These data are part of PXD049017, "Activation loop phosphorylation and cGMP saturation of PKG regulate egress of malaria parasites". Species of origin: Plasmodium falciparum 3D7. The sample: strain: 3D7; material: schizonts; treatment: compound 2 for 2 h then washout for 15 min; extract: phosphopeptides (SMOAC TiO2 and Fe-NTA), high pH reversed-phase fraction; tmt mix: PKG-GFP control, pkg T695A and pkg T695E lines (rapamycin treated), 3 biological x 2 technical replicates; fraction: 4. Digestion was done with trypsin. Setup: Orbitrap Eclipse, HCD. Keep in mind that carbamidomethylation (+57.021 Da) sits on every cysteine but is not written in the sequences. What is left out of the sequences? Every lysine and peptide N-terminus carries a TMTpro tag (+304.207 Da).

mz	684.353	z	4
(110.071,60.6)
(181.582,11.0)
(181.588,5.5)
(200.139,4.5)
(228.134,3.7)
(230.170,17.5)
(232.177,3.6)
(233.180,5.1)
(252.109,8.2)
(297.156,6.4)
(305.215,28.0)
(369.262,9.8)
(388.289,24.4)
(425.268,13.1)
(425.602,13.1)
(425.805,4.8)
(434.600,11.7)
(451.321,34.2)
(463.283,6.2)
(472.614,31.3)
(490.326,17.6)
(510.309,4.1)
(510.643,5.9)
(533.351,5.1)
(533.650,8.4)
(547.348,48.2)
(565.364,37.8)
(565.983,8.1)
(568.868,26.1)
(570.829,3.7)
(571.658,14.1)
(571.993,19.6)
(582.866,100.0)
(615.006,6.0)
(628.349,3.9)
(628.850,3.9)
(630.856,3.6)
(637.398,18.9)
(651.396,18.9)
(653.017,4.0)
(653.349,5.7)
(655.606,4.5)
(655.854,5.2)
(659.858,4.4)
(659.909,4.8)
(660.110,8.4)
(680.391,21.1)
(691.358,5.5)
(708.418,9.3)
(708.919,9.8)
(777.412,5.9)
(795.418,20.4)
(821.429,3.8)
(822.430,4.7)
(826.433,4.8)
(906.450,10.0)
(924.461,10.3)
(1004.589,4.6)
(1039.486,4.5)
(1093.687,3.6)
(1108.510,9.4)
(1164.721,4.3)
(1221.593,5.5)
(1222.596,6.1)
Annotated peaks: y(1) = 451.321; y(2) = 565.364; y(3) = 680.391; y(4) = 795.418; y(5) = 924.461; y(6) = 1039.486; b(1) 2+ = 369.262; b(2) 2+ = 425.805; b(3) 2+ = 490.326; b(4) = 1093.687; b(4) 2+ = 547.348; b(5) = 1164.721; b(5) 2+ = 582.866; b(6) 2+ = 651.396; b(6) 3+ = 434.600; b(7) 2+ = 708.418; b(7) 3+ = 472.614; b(8) 3+ = 510.309; y(4)-H2O = 777.412; y(5)-H2O = 906.450; y(7)-H3PO4 = 1108.510; y(8)-H3PO4 = 1221.593; parent-H3PO4 4+ = 659.858; internal NL-CO = 200.139; internal NL = 228.134; internal HN = 252.109; imm H = 110.071; cleaved tag = 305.215; b(8) 3+ M+1 = 510.643; parent-H3PO4 4+ M+1 = 660.110; b(7) 2+ M+1 = 708.919; y(8)-H3PO4 M+1 = 1222.596
Assignment: KIENAHNLS(ph)DEDDNK
Confidence in the match: firm, 99%
Chemical formula: C94[13C]21H188N25[15N]6O42P | Intensity explained: 67% | From protein: Uncharacterized protein (PF3D7_0521000, Q8I3Q2) | Observed mass: 2733.383 Da | Residues the ladder does not order: none